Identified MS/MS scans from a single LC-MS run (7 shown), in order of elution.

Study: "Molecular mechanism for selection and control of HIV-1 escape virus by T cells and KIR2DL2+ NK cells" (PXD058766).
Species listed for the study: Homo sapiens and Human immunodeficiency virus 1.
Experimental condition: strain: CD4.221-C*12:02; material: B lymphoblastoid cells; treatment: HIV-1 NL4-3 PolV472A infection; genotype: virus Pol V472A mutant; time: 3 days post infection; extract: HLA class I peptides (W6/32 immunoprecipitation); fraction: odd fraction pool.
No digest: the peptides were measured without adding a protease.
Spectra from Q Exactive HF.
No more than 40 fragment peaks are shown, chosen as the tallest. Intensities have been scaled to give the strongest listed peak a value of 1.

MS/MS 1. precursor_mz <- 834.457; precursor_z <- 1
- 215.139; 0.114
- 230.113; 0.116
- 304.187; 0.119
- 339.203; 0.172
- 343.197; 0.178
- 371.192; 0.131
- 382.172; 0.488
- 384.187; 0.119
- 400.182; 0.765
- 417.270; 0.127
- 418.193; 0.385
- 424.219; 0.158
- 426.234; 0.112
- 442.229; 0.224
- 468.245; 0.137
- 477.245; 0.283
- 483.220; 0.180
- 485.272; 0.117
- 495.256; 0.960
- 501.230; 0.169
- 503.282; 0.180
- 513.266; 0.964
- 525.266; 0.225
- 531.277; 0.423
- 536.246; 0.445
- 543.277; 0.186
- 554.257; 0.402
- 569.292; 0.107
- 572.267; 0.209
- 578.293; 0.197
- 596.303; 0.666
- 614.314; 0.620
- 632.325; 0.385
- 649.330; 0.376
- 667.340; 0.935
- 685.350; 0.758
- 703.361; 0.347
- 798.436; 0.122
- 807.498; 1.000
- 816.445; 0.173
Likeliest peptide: AASSTITAL, secure, 99%
Modifications: none
Share of listed intensity explained: 39%
Observed mass: 833.450 Da
Marked peaks:
- 215.139; 0.114 <none>
- 230.113; 0.116 <b3>
- 304.187; 0.119 <y3>
- 339.203; 0.172 <none>
- 343.197; 0.178 <none>
- 371.192; 0.131 <none>
- 382.172; 0.488 <none>
- 384.187; 0.119 <none>
- 400.182; 0.765 <b5-H2O>
- 417.270; 0.127 <y4>
- 418.193; 0.385 <b5>
- 424.219; 0.158 <none>
- 426.234; 0.112 <none>
- 442.229; 0.224 <none>
- 468.245; 0.137 <none>
- 477.245; 0.283 <none>
- 483.220; 0.180 <none>
- 485.272; 0.117 <none>
- 495.256; 0.960 <none>
- 501.230; 0.169 <none>
- 503.282; 0.180 <a6>
- 513.266; 0.964 <b6-H2O>
- 525.266; 0.225 <none>
- 531.277; 0.423 <b6>
- 536.246; 0.445 <none>
- 543.277; 0.186 <none>
- 554.257; 0.402 <none>
- 569.292; 0.107 <none>
- 572.267; 0.209 <none>
- 578.293; 0.197 <none>
- 596.303; 0.666 <none>
- 614.314; 0.620 <b7-H2O>
- 632.325; 0.385 <b7>
- 649.330; 0.376 <none>
- 667.340; 0.935 <none>
- 685.350; 0.758 <b8-H2O>
- 703.361; 0.347 <b8>
- 798.436; 0.122 <none>
- 807.498; 1.000 <none>
- 816.445; 0.173 <prec-H2O>

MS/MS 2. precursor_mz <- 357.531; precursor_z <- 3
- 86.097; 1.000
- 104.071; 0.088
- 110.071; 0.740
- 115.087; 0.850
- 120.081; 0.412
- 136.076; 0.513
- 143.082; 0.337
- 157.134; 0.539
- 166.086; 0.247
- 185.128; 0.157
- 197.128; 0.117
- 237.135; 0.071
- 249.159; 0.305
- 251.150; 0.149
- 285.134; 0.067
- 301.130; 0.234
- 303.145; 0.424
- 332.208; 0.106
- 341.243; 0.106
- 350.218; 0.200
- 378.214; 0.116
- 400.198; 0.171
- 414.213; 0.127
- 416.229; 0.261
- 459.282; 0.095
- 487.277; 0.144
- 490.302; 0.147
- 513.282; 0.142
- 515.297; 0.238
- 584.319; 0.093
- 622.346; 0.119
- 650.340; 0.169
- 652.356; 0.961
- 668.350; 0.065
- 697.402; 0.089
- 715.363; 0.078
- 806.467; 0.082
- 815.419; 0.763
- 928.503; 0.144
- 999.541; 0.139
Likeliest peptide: AAIYHVLHF, secure, 99%
Modifications: none
Share of listed intensity explained: 84%
Observed mass: 1069.571 Da
Marked peaks:
- 86.097; 1.000 <immonium L/I>
- 104.071; 0.088 <none>
- 110.071; 0.740 <immonium H>
- 115.087; 0.850 <a2>
- 120.081; 0.412 <immonium F>
- 136.076; 0.513 <immonium Y>
- 143.082; 0.337 <b2>
- 157.134; 0.539 <AI-CO internal>
- 166.086; 0.247 <y1>
- 185.128; 0.157 <AI internal>
- 197.128; 0.117 <none>
- 237.135; 0.071 <HV internal>
- 249.159; 0.305 <none>
- 251.150; 0.149 <LH internal>
- 285.134; 0.067 <y2-H2O>
- 301.130; 0.234 <YH internal>
- 303.145; 0.424 <y2>
- 332.208; 0.106 <none>
- 341.243; 0.106 <none>
- 350.218; 0.200 <HVL internal>
- 378.214; 0.116 <none>
- 400.198; 0.171 <YHV internal>
- 414.213; 0.127 <IYH internal>
- 416.229; 0.261 <y3>
- 459.282; 0.095 <none>
- 487.277; 0.144 <HVLH internal>
- 490.302; 0.147 <none>
- 513.282; 0.142 <IYHV internal>
- 515.297; 0.238 <y4>
- 584.319; 0.093 <none>
- 622.346; 0.119 <none>
- 650.340; 0.169 <none>
- 652.356; 0.961 <y5>
- 668.350; 0.065 <none>
- 697.402; 0.089 <none>
- 715.363; 0.078 <none>
- 806.467; 0.082 <none>
- 815.419; 0.763 <y6>
- 928.503; 0.144 <y7>
- 999.541; 0.139 <y8>

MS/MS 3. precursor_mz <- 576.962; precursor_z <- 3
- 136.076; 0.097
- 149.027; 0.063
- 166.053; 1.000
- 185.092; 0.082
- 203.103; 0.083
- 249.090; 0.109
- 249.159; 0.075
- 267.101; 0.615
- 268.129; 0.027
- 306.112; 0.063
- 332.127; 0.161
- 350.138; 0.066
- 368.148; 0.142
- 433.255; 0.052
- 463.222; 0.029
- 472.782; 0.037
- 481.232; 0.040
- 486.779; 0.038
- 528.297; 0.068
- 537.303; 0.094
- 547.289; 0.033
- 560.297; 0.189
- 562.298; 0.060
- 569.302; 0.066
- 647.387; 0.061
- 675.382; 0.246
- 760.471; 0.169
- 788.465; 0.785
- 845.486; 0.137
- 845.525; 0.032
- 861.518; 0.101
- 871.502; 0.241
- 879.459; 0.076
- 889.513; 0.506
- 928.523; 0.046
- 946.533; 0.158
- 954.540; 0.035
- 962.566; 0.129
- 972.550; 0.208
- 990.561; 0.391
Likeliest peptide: ISSFVLITGCANMLLM[Oxidation], probable, 85%
Modifications: oxidation on M16
Share of listed intensity explained: 20%
Observed mass: 1727.864 Da
Marked peaks:
- 136.076; 0.097 <none>
- 149.027; 0.063 <none>
- 166.053; 1.000 <y1>
- 185.092; 0.082 <none>
- 203.103; 0.083 <none>
- 249.090; 0.109 <none>
- 249.159; 0.075 <none>
- 267.101; 0.615 <none>
- 268.129; 0.027 <none>
- 306.112; 0.063 <none>
- 332.127; 0.161 <none>
- 350.138; 0.066 <none>
- 368.148; 0.142 <none>
- 433.255; 0.052 <none>
- 463.222; 0.029 <none>
- 472.782; 0.037 <none>
- 481.232; 0.040 <none>
- 486.779; 0.038 <none>
- 528.297; 0.068 <none>
- 537.303; 0.094 <none>
- 547.289; 0.033 <none>
- 560.297; 0.189 <none>
- 562.298; 0.060 <none>
- 569.302; 0.066 <none>
- 647.387; 0.061 <b6>
- 675.382; 0.246 <none>
- 760.471; 0.169 <b7>
- 788.465; 0.785 <none>
- 845.486; 0.137 <none>
- 845.525; 0.032 <none>
- 861.518; 0.101 <b8>
- 871.502; 0.241 <none>
- 879.459; 0.076 <none>
- 889.513; 0.506 <none>
- 928.523; 0.046 <none>
- 946.533; 0.158 <none>
- 954.540; 0.035 <none>
- 962.566; 0.129 <none>
- 972.550; 0.208 <none>
- 990.561; 0.391 <none>

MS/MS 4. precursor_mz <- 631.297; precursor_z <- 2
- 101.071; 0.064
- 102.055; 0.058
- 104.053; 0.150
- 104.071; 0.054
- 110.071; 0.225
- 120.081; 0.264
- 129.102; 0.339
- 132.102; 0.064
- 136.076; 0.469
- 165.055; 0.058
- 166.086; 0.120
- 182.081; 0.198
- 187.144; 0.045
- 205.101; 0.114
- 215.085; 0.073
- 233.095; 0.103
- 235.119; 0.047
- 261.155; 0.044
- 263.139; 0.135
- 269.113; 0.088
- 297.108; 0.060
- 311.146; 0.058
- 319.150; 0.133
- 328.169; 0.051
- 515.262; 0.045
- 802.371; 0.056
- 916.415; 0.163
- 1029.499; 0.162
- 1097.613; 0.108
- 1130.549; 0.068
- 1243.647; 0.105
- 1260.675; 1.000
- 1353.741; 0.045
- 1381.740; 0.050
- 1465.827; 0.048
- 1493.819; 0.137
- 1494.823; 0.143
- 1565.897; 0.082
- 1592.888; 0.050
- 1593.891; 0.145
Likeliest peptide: MTLNERFTSY, secure, 99%
Modifications: none
Share of listed intensity explained: 37%
Observed mass: 1260.579 Da
Marked peaks:
- 101.071; 0.064 <none>
- 102.055; 0.058 <immonium E>
- 104.053; 0.150 <immonium M>
- 104.071; 0.054 <none>
- 110.071; 0.225 <none>
- 120.081; 0.264 <immonium F>
- 129.102; 0.339 <none>
- 132.102; 0.064 <none>
- 136.076; 0.469 <immonium Y>
- 165.055; 0.058 <none>
- 166.086; 0.120 <none>
- 182.081; 0.198 <y1>
- 187.144; 0.045 <none>
- 205.101; 0.114 <a2>
- 215.085; 0.073 <b2-H2O>
- 233.095; 0.103 <b2>
- 235.119; 0.047 <none>
- 261.155; 0.044 <none>
- 263.139; 0.135 <none>
- 269.113; 0.088 <y2>
- 297.108; 0.060 <none>
- 311.146; 0.058 <none>
- 319.150; 0.133 <none>
- 328.169; 0.051 <b3-H2O>
- 515.262; 0.045 <none>
- 802.371; 0.056 <y6>
- 916.415; 0.163 <y7>
- 1029.499; 0.162 <y8>
- 1097.613; 0.108 <none>
- 1130.549; 0.068 <y9>
- 1243.647; 0.105 <none>
- 1260.675; 1.000 <none>
- 1353.741; 0.045 <none>
- 1381.740; 0.050 <none>
- 1465.827; 0.048 <none>
- 1493.819; 0.137 <none>
- 1494.823; 0.143 <none>
- 1565.897; 0.082 <none>
- 1592.888; 0.050 <none>
- 1593.891; 0.145 <none>

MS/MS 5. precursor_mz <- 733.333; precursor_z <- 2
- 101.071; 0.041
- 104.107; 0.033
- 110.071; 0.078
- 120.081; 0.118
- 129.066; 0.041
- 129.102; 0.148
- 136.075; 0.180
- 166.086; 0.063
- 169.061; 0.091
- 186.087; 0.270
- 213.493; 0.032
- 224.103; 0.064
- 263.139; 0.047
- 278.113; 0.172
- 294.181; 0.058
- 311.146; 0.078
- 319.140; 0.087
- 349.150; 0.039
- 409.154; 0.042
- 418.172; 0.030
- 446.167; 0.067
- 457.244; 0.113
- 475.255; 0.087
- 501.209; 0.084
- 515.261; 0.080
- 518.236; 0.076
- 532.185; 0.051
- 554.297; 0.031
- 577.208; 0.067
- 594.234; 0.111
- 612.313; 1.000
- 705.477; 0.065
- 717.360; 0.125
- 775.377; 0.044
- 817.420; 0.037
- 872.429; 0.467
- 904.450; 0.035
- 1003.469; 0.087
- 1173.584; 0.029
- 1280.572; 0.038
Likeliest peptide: GQYNMPYPPVYH, secure, 99%
Modifications: none
Share of listed intensity explained: 76%
Observed mass: 1464.651 Da
Marked peaks:
- 101.071; 0.041 <immonium Q>
- 104.107; 0.033 <none>
- 110.071; 0.078 <immonium H>
- 120.081; 0.118 <none>
- 129.066; 0.041 <none>
- 129.102; 0.148 <none>
- 136.075; 0.180 <immonium Y>
- 166.086; 0.063 <none>
- 169.061; 0.091 <b2-NH3>
- 186.087; 0.270 <b2>
- 213.493; 0.032 <none>
- 224.103; 0.064 <none>
- 263.139; 0.047 <VY internal>
- 278.113; 0.172 <YN internal>
- 294.181; 0.058 <PPV internal>
- 311.146; 0.078 <none>
- 319.140; 0.087 <y2>
- 349.150; 0.039 <b3>
- 409.154; 0.042 <YNM internal>
- 418.172; 0.030 <none>
- 446.167; 0.067 <b4-NH3>
- 457.244; 0.113 <YPPV internal>
- 475.255; 0.087 <none>
- 501.209; 0.084 <none>
- 515.261; 0.080 <y4>
- 518.236; 0.076 <none>
- 532.185; 0.051 <none>
- 554.297; 0.031 <PYPPV internal>
- 577.208; 0.067 <b5-NH3>
- 594.234; 0.111 <b5>
- 612.313; 1.000 <y5>
- 705.477; 0.065 <none>
- 717.360; 0.125 <PYPPVY internal>
- 775.377; 0.044 <y6>
- 817.420; 0.037 <none>
- 872.429; 0.467 <y7>
- 904.450; 0.035 <none>
- 1003.469; 0.087 <y8>
- 1173.584; 0.029 <none>
- 1280.572; 0.038 <y10>

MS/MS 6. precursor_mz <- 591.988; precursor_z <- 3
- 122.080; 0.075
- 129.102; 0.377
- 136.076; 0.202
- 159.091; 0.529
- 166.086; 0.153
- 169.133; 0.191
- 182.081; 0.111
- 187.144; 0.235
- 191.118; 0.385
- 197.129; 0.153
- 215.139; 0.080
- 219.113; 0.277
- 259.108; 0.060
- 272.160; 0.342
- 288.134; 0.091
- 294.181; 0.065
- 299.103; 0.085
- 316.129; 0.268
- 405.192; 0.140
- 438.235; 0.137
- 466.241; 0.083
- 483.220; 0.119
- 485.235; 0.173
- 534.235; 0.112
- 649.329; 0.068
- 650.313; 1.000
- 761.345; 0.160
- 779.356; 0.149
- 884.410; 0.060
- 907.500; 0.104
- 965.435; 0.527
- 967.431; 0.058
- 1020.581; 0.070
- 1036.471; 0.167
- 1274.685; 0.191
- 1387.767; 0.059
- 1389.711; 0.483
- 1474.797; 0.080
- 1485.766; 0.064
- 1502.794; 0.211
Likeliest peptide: DPNGVIKHLSVNDLPVG, probable, 90%
Modifications: none
Share of listed intensity explained: 19%
Observed mass: 1772.942 Da
Marked peaks:
- 122.080; 0.075 <none>
- 129.102; 0.377 <none>
- 136.076; 0.202 <none>
- 159.091; 0.529 <none>
- 166.086; 0.153 <none>
- 169.133; 0.191 <none>
- 182.081; 0.111 <none>
- 187.144; 0.235 <none>
- 191.118; 0.385 <none>
- 197.129; 0.153 <none>
- 215.139; 0.080 <none>
- 219.113; 0.277 <none>
- 259.108; 0.060 <none>
- 272.160; 0.342 <y3>
- 288.134; 0.091 <none>
- 294.181; 0.065 <none>
- 299.103; 0.085 <none>
- 316.129; 0.268 <none>
- 405.192; 0.140 <none>
- 438.235; 0.137 <none>
- 466.241; 0.083 <none>
- 483.220; 0.119 <b5>
- 485.235; 0.173 <none>
- 534.235; 0.112 <none>
- 649.329; 0.068 <none>
- 650.313; 1.000 <none>
- 761.345; 0.160 <none>
- 779.356; 0.149 <none>
- 884.410; 0.060 <none>
- 907.500; 0.104 <none>
- 965.435; 0.527 <none>
- 967.431; 0.058 <none>
- 1020.581; 0.070 <none>
- 1036.471; 0.167 <none>
- 1274.685; 0.191 <b12>
- 1387.767; 0.059 <none>
- 1389.711; 0.483 <b13>
- 1474.797; 0.080 <a14>
- 1485.766; 0.064 <b14-NH3>
- 1502.794; 0.211 <b14>

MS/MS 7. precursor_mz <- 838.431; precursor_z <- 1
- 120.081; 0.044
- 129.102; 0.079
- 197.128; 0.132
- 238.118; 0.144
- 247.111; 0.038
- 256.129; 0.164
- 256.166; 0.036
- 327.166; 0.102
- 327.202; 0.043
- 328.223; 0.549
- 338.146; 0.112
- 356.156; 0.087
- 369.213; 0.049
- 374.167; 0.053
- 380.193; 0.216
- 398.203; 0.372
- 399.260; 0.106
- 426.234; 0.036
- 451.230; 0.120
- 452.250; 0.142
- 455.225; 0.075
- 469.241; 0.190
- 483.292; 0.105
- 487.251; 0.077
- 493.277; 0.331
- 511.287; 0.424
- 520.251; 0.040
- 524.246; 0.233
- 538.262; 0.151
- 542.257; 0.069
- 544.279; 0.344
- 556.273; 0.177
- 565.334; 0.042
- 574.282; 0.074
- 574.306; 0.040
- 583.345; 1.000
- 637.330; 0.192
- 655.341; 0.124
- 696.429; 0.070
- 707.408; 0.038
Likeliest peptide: SAAGSLSVF, probable, 90%
Modifications: none
Share of listed intensity explained: 13%
Observed mass: 837.424 Da
Marked peaks:
- 120.081; 0.044 <immonium F>
- 129.102; 0.079 <none>
- 197.128; 0.132 <none>
- 238.118; 0.144 <none>
- 247.111; 0.038 <none>
- 256.129; 0.164 <none>
- 256.166; 0.036 <none>
- 327.166; 0.102 <none>
- 327.202; 0.043 <none>
- 328.223; 0.549 <none>
- 338.146; 0.112 <none>
- 356.156; 0.087 <b5-H2O>
- 369.213; 0.049 <none>
- 374.167; 0.053 <b5>
- 380.193; 0.216 <none>
- 398.203; 0.372 <none>
- 399.260; 0.106 <none>
- 426.234; 0.036 <none>
- 451.230; 0.120 <none>
- 452.250; 0.142 <none>
- 455.225; 0.075 <none>
- 469.241; 0.190 <b6-H2O>
- 483.292; 0.105 <none>
- 487.251; 0.077 <b6>
- 493.277; 0.331 <none>
- 511.287; 0.424 <none>
- 520.251; 0.040 <none>
- 524.246; 0.233 <none>
- 538.262; 0.151 <none>
- 542.257; 0.069 <none>
- 544.279; 0.344 <none>
- 556.273; 0.177 <b7-H2O>
- 565.334; 0.042 <none>
- 574.282; 0.074 <b7>
- 574.306; 0.040 <none>
- 583.345; 1.000 <none>
- 637.330; 0.192 <none>
- 655.341; 0.124 <b8-H2O>
- 696.429; 0.070 <none>
- 707.408; 0.038 <none>